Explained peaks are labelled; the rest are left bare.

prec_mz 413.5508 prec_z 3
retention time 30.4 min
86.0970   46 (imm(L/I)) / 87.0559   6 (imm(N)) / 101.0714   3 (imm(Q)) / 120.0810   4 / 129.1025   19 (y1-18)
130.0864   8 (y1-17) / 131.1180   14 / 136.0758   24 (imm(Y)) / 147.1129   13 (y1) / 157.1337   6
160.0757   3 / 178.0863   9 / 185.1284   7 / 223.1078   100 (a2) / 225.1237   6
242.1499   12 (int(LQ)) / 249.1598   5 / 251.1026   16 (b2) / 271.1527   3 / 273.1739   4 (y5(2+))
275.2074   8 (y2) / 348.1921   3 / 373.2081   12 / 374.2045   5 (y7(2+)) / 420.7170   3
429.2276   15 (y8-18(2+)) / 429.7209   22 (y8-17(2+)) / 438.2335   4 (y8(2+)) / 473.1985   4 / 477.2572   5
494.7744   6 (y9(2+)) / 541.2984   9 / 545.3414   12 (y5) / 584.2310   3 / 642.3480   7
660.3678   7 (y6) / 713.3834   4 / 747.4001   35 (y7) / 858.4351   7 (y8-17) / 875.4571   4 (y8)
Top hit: SYLQSDGNVKK
Assignment confidence: 99%
Chemical formula: C53H87N15O19 | Calculated mass: 1237.6303 Da | Precursor mass error: +0.2 ppm | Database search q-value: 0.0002 | Organism: Segatella baroniae | Order not shown by the fragments: S1-Y2, G7-V9
Probably co-isolated: IATPAPEK, 2+, precursor 413.74. Ions: 185.1284 -> b2; 373.2081 -> y3; 541.2984 -> y5; 642.3480 -> y6; 713.3834 -> y7

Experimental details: Sample origin: Segatella baroniae B14. The sample: strain: B14; material: cells; medium: M2-B. Protease: trypsin. These are HCD spectra acquired on Q Exactive HF.